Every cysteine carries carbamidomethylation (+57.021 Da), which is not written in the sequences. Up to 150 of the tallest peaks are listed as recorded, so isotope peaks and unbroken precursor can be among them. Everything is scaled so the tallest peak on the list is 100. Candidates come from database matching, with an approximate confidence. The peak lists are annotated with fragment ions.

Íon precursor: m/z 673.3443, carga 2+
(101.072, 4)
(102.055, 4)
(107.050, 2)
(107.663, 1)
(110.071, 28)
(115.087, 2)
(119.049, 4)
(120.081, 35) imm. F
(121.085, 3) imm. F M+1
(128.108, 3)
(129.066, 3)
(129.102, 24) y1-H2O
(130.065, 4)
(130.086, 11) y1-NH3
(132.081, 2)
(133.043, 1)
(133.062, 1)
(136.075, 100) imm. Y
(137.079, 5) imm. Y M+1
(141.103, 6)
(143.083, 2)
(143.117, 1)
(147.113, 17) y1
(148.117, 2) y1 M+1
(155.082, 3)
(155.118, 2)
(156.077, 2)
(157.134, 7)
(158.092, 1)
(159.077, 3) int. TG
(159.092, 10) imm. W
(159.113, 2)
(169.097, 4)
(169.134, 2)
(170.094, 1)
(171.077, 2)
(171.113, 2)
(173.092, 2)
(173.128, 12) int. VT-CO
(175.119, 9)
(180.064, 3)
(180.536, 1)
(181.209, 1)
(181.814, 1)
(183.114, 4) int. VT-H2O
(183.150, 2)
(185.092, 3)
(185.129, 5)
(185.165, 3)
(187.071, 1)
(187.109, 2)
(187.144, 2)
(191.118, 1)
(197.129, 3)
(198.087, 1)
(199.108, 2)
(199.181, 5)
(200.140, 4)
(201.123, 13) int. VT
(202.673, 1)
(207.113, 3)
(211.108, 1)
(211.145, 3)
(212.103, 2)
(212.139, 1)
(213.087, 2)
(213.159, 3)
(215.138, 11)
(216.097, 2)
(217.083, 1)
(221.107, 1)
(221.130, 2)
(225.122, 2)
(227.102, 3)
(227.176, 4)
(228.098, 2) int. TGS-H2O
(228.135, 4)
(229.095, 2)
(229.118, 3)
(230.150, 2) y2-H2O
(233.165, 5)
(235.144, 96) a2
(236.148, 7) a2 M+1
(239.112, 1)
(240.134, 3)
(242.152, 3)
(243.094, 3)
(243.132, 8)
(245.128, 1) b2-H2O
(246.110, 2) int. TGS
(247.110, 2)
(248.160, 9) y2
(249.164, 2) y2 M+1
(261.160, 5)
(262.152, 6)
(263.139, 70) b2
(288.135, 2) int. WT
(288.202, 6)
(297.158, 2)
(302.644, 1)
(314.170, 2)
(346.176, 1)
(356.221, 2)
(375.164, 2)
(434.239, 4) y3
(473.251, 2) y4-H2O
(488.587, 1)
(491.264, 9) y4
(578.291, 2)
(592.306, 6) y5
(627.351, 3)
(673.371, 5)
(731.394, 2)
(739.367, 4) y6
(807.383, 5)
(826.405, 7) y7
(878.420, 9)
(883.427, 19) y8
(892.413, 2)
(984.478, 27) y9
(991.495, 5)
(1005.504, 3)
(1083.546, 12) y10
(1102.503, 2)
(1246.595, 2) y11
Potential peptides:
- VYVTGSFTGWTK: 99%
Modifications: none | Molecular formula: C64H92N14O18 | Intensity explained: 64% | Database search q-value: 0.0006 | Source protein: Gal83 protein (DASC09_027130, A0AAV5QKK1) | Residues: 169-180 | Observed mass: 1344.674 Da

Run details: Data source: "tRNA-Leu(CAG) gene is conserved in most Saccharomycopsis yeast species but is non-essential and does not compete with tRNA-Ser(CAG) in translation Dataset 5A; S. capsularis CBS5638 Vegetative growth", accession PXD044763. organism=Saccharomycopsis capsularis. Experimental condition: strain: CBS5638; material: cells; time: 3 days (vegetative growth); medium: YPD agar. Protein digestion was performed with trypsin. Spectra were acquired on Q Exactive. Where isotope peaks gave a fragment's charge, it was converted to its singly charged m/z.